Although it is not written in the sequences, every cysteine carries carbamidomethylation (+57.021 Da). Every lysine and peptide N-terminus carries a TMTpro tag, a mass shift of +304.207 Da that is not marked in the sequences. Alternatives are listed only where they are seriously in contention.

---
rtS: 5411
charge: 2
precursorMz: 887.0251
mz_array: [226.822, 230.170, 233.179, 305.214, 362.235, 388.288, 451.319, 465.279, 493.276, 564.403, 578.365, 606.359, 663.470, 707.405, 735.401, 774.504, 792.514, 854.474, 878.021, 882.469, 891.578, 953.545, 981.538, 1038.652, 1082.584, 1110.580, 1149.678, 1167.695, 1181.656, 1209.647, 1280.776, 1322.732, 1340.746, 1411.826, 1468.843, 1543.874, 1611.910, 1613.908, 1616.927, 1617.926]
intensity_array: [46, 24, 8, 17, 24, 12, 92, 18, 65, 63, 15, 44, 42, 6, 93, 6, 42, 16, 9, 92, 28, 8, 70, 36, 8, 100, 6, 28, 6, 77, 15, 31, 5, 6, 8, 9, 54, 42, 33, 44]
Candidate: GMIEFVEVLK (99%)
Modified residues: only the fixed ones
Precursor error: -2.6 ppm
Backbone bonds with an ion: 9 of 9
Protein match: Serine protein kinase (prkA, Q6MR70)
Location: 299-308
Organism: Bdellovibrio bacteriovorus
Assigned peaks: 451.319 [y1+ +K]; 564.403 [y2+ +L]; 663.470 [y3+ +V]; 792.514 [y4+ +E]; 891.578 [y5+ +V]; 1038.652 [y6+ +F]; 1167.695 [y7+ +E]; 1280.776 [y8+ +I]; 1411.826 [y9+ +M]; 362.235 [b1+ +G]; 493.276 [b2+ +M]; 606.359 [b3+ +I]; 735.401 [b4+ +E]; 882.469 [b5+ +F]; 981.538 [b6+ +V]; 1110.580 [b7+ +E]; 1209.647 [b8+ +V]; 1322.732 [b9+ +L]; 774.504 [y4-H2O+]; 1149.678 [y7-H2O+]; 465.279 [a2+]; 578.365 [a3+]; 707.405 [a4+]; 854.474 [a5+]; 953.545 [a6+]; 1082.584 [a7+]; 1181.656 [a8+]; 878.021 [precursor-H2O++]; 305.214 [tag ion]

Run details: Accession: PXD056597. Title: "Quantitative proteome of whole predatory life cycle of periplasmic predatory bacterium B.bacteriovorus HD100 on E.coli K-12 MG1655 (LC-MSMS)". In terms of species, the sample is from Bdellovibrio bacteriovorus HD100. Protein cleavage by trypsin. Data acquired on Orbitrap Fusion Lumos.